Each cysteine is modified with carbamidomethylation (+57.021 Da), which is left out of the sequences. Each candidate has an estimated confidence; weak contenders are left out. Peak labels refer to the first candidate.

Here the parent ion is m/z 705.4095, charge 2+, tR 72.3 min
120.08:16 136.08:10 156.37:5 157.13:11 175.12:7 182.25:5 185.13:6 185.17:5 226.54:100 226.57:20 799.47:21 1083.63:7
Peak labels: 175.12 y1; 799.47 y7; 1083.63 y10; 185.13 b2; 157.13 a2
Best hit: AIAAGNLPSIDLVR [good, 90%]
Modifications: none
Observed mass: 1408.804 Da

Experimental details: Organism: Fomitopsis pinicola. Cleaved with trypsin. The mass spectrometer was Orbitrap Exploris 480.